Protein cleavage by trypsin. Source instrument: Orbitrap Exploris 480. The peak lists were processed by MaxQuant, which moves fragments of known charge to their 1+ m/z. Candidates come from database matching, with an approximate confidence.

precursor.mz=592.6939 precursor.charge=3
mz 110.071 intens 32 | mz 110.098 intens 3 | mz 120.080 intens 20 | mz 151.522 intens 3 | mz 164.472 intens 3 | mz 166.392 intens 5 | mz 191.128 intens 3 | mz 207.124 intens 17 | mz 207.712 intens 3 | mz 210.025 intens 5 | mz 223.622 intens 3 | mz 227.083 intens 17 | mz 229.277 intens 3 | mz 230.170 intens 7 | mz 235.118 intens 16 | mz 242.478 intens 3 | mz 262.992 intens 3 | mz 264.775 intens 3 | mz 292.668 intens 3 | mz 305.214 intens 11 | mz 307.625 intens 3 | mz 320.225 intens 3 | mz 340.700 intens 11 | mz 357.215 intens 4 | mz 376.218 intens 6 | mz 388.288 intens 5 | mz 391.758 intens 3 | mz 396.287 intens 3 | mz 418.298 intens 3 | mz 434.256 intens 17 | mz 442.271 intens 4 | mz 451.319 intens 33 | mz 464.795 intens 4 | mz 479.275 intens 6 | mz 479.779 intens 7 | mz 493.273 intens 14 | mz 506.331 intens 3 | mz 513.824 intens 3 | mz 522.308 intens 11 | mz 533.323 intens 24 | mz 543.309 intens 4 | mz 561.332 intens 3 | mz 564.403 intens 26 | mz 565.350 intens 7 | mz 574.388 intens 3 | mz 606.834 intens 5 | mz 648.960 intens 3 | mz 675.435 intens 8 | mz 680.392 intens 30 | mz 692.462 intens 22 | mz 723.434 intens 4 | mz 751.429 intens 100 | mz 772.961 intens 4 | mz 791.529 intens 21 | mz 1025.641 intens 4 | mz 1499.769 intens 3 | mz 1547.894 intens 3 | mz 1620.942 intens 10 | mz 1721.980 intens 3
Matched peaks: 110.07 is immonium H | 120.08 is immonium F | 207.12 is internal PH-CO | 235.12 is internal PH | 305.21 is whole tag | 434.26 is b1 | 451.32 is y1 | 464.80 is y5²⁺ | 493.27 is b6²⁺ | 533.32 is b2 | 564.40 is y2 | 606.83 is b8²⁺ | 675.44 is y3-NH3 | 680.39 is b3 | 692.46 is y3 | 723.43 is a4 | 751.43 is b4 | 791.53 is y4 | 1025.64 is y6
Best candidate: [+304.2071]-EVFAPHVQIK[+304.2071]
Confidence: 99%
PTMs: a TMTpro tag on the N-terminus and a TMTpro tag on K10 | Chemical formula: C71[13C]14H136N16[15N]4O20 | Calculated mass: 1775.0591 Da | Mass error: +0.4 ppm | Matched intensity: 69% | Order not fixed by the main ion series: none